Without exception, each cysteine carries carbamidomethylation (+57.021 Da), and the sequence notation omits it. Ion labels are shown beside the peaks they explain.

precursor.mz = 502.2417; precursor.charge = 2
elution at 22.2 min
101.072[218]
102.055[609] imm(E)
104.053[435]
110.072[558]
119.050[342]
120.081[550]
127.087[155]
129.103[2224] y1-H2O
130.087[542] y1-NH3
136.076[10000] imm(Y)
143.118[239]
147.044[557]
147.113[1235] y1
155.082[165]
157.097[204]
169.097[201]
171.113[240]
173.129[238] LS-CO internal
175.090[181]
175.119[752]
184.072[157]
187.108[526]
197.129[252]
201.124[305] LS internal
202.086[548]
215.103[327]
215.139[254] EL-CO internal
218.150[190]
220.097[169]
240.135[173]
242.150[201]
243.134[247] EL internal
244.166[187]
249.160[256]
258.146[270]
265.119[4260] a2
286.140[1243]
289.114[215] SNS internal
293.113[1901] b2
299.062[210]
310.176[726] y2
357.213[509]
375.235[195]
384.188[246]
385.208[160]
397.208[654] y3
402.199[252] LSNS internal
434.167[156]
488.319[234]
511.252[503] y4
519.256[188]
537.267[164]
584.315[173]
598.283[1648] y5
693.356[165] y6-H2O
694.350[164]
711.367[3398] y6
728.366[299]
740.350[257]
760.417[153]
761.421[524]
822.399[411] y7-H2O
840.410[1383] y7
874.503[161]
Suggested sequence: YELSNSYK
Assignment confidence: 99%
Modifications: none
Precursor mass error: +3.0 ppm
Matched intensity: 70%
Bond coverage: 7 of 7
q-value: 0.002
Termini: one end was not made by the enzyme
Order not shown by the fragments: none

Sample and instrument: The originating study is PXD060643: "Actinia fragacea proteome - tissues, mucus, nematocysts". Sample organism: Actinia fragacea. Sample conditions: extract: SDT buffer protein extract, trypsin digest. The protease used was trypsin. For these measurements the instrument was Q Exactive HF and fragmentation was done by HCD.